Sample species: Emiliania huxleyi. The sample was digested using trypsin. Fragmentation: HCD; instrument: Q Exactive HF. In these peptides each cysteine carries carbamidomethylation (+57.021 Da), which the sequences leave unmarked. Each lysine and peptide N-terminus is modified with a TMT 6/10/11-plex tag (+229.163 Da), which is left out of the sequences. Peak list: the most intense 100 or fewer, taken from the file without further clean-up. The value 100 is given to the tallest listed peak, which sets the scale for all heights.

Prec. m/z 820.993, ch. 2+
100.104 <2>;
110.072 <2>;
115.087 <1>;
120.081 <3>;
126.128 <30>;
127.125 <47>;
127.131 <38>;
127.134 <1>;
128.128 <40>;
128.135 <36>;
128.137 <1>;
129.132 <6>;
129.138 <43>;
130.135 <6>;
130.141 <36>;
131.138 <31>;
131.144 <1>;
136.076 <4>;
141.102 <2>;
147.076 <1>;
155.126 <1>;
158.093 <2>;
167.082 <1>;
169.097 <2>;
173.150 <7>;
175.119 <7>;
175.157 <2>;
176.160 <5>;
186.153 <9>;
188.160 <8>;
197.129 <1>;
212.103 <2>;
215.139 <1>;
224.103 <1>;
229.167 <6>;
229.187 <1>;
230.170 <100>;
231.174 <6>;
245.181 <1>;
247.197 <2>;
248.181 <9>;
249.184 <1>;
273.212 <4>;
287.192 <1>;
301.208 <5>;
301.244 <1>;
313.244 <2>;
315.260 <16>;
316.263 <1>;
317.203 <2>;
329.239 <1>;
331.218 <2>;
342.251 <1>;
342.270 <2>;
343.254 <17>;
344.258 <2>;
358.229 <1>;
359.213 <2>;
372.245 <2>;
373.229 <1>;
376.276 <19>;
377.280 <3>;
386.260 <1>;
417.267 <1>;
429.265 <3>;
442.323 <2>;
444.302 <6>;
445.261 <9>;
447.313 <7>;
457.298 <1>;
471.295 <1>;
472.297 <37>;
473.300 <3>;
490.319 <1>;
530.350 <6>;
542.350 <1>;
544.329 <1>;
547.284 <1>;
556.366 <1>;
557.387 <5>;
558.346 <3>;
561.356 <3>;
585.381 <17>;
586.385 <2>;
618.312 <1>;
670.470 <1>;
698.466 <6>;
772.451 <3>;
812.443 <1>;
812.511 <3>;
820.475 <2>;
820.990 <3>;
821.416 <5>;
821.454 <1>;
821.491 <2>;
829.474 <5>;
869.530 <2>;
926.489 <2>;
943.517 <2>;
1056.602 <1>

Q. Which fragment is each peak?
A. 230.170 (tag ion) | 127.125 (reporter ion) | 129.138 (reporter ion) | 128.128 (reporter ion) | 127.131 (reporter ion) | 472.297 (b2+) | 130.141 (reporter ion) | 128.135 (reporter ion) | 131.138 (reporter ion) | 126.128 (reporter ion) | 376.276 (y1+) | 585.381 (b3+) | 343.254 (b1+) | 315.260 (a1+) | 447.313 (y2+) | 444.302 (a2+) | 231.174 (tag ion 13C) | 130.135 (reporter ion) | 698.466 (b4+) | 129.132 (reporter ion) | 829.474 (y6+) | 557.387 (a3+) | 473.300 (b2+ 13C) | 812.511 (b5+) | 820.990 (p++) | 772.451 (y5+) | 561.356 (y3+) | 377.280 (y1+ 13C) | 943.517 (y7+) | 212.103 (int PN) | 821.491 (p++ 13C) | 926.489 (y7-NH3+) | 344.258 (b1+ 13C) | 586.385 (b3+ 13C) | 869.530 (b6+) | 127.134 (reporter ion) | 1056.602 (y8+) | 670.470 (a4+) | 812.443 (y6-NH3+) | 316.263 (a1+ 13C) | 544.329 (y3-NH3+) | 131.144 (reporter ion) | 128.137 (reporter ion)

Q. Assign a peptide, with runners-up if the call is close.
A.
1. IELLNGPNNAK	secure, 99%

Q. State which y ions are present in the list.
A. y1, y2, y3, y5, y6, y7 and y8.

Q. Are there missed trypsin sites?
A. No missed cleavages.

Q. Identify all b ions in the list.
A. b1, b2, b3, b4, b5 and b6.

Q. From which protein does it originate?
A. Uncharacterized protein (EHUX00137_LOCUS36828, A0A7S3TDX0), residues 229 to 239 (shared; other genes: 1).